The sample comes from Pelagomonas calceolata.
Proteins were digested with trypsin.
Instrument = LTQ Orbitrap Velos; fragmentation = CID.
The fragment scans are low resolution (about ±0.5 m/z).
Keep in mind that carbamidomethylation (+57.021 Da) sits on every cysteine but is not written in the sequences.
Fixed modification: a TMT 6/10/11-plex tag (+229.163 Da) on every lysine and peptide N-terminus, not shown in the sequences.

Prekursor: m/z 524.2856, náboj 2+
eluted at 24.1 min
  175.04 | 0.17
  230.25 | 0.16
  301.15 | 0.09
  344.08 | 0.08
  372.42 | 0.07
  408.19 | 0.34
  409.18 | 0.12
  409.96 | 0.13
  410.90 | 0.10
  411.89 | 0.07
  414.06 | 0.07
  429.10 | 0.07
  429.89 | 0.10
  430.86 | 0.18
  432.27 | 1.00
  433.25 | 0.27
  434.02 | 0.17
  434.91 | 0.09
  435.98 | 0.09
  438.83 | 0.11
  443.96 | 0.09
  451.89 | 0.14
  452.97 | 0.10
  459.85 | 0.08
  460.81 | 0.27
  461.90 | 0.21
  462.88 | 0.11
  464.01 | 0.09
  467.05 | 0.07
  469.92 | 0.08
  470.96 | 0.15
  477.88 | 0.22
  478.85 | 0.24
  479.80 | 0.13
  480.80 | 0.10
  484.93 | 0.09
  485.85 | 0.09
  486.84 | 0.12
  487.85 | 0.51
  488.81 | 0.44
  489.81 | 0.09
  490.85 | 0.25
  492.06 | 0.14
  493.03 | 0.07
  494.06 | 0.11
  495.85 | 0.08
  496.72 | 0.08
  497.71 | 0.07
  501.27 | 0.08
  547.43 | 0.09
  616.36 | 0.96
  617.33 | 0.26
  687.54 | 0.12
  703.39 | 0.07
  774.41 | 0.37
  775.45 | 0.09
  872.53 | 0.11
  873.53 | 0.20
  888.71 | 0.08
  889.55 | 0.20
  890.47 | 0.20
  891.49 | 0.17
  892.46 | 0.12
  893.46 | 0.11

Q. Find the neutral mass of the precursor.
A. Subtract 1.00728 from the m/z and multiply the result by 2: 1046.557 Da.

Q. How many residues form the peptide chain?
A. Residue count: 8.

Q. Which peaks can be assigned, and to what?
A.
175.04,y1
301.15,b1
372.42,b2
432.27,y4
433.25,y4 13C
501.27,b3
547.43,y5
616.36,b4
617.33,b4 13C
703.39,b5
774.41,b6
775.45,b6 13C
873.53,b7

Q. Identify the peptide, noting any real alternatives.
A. AAEDSAVR (99%)

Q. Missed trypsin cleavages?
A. None present.

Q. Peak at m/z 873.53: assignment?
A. m/z 873.53: b7, the first 7 residues (AAEDSAV), charge 1+.